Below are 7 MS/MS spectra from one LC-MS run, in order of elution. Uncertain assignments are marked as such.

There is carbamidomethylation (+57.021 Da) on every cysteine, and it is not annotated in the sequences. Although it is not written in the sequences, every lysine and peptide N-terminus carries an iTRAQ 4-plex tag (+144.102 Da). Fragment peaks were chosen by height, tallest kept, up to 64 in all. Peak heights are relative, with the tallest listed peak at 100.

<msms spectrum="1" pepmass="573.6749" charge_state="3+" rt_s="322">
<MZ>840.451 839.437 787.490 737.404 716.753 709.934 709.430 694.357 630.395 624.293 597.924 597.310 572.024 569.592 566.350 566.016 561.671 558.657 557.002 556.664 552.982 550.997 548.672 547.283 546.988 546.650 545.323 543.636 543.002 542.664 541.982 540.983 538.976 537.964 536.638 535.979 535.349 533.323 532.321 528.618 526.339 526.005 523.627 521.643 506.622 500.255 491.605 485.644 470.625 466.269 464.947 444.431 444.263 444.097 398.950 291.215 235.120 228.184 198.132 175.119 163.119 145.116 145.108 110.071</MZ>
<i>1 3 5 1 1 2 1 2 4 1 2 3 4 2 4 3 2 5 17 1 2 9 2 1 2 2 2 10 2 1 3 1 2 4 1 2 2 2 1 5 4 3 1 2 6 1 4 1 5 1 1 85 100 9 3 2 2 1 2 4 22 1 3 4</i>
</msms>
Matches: unknown

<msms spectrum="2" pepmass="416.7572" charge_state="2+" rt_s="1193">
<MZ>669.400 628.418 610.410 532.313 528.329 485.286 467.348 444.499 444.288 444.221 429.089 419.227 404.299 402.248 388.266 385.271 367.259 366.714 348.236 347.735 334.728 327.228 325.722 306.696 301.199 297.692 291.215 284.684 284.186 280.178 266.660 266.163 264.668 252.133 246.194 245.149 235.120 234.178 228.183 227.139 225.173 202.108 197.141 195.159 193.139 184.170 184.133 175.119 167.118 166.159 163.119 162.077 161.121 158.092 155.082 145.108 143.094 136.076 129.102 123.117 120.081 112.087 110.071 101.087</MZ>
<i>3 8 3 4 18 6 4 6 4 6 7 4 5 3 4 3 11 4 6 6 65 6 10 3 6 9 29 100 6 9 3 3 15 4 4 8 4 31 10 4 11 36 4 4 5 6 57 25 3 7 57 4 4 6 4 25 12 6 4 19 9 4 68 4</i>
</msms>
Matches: no peptide assigned

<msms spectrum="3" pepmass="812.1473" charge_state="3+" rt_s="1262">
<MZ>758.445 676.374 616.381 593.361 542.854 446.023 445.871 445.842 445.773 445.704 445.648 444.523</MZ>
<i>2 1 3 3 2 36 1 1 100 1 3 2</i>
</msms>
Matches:
  ANLTSM(ox)LIQRVHYAIKK	0.60
Peaks accounted for: no ion series assigned

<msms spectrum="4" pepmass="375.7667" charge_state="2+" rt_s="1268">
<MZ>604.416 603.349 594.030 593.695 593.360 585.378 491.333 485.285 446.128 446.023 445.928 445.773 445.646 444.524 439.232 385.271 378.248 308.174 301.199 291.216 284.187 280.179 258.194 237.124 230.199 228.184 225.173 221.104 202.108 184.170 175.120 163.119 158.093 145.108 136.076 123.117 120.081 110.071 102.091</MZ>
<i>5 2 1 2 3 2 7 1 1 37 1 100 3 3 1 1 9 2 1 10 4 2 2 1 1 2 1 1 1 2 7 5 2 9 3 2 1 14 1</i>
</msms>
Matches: not identified

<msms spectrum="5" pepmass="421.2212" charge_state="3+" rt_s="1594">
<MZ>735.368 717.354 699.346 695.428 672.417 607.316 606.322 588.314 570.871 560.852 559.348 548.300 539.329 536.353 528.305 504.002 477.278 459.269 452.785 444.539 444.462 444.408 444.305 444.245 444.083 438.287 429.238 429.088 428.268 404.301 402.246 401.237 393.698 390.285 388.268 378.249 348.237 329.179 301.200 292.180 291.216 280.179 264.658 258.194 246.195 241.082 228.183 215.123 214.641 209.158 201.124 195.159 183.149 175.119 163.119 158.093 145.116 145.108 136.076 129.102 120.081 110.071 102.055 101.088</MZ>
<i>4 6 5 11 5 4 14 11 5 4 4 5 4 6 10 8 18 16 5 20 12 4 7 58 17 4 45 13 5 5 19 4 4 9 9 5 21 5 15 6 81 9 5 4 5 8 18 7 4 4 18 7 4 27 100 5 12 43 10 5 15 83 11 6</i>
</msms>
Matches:
  SLGGISPSEDR	0.60
  HRCGVCGK	0.10
Peaks accounted for, assuming the first: {"102.055": "Imm-E", "145.108": "intact tag", "158.093": "y1-NH3", "175.119": "y1", "393.698": "y7-NH3^2", "402.246": "b3", "459.269": "b4"}

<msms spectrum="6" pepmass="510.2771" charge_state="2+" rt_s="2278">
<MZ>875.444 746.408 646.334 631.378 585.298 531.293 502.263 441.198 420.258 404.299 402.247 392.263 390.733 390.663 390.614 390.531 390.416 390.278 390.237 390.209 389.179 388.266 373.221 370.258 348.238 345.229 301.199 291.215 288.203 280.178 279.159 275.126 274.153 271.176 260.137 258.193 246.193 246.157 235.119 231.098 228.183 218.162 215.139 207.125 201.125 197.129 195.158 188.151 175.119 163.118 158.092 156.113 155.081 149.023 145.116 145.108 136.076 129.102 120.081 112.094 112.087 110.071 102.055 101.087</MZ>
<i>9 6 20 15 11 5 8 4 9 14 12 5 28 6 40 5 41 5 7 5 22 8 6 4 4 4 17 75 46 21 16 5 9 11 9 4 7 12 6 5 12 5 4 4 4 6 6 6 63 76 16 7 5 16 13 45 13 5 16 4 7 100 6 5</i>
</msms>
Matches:
  EDLTEIR	0.90
Peaks accounted for: {"102.055": "Imm-E", "112.087": "Imm-R-NH3", "145.108": "intact tag", "158.092": "y1-NH3", "175.119": "y1", "246.157": "a1", "271.176": "y2-NH3", "274.153": "b1", "288.203": "y2", "389.179": "b2", "502.263": "b3", "585.298": "b4-H2O", "631.378": "y5", "746.408": "y6"}

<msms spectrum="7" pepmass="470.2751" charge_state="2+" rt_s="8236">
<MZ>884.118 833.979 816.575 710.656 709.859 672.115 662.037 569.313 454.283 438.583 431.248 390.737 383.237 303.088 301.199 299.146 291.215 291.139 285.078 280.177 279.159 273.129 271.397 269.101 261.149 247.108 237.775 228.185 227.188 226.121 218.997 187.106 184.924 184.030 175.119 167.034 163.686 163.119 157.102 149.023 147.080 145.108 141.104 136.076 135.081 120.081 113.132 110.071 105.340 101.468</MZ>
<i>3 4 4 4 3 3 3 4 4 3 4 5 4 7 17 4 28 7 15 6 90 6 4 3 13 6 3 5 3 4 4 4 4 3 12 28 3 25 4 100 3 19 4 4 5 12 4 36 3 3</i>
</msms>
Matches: unknown

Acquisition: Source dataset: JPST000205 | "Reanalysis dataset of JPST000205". The sample was obtained from Homo sapiens. The sample: strain: HCT116; material: cells; health: colorectal cancer; itraq mix: metastatic clone (116, 117) vs non-metastatic parent clone (114, 115). Digestion protease: trypsin. Analysis was carried out on LTQ Orbitrap Velos.